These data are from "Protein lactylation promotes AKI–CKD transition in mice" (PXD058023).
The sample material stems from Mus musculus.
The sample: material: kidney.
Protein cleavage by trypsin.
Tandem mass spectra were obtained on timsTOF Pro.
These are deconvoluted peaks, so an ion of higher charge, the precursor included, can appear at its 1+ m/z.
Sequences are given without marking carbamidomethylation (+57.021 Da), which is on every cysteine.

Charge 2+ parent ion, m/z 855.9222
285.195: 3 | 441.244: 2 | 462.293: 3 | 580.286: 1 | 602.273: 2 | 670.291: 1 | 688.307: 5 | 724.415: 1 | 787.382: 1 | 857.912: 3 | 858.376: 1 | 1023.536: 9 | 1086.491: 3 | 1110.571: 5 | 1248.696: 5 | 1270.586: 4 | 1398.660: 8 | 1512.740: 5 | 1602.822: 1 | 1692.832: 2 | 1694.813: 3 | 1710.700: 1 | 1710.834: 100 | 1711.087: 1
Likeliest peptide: AGALQCSPSDVYTK(+86.04)K (probable)
Calculated monoisotopic mass: 1709.8294 Da
Intensity explained: 82%
Cleavages seen: 7 of 14
Ion assignments:
285.195: 3 = ? | 441.244: 2 = b5 | 462.293: 3 = y3 | 580.286: 1 = ? | 602.273: 2 = ? | 670.291: 1 = b7-H2O | 688.307: 5 = b7 | 724.415: 1 = y5 | 787.382: 1 = ? | 857.912: 3 = ? | 858.376: 1 = ? | 1023.536: 9 = y8 | 1086.491: 3 = b11 | 1110.571: 5 = y9 | 1248.696: 5 = ? | 1270.586: 4 = y10 | 1398.660: 8 = y11 | 1512.740: 5 = ? | 1602.822: 1 = ? | 1692.832: 2 = ? | 1694.813: 3 = ? | 1710.700: 1 = ? | 1710.834: 100 = p | 1711.087: 1 = ?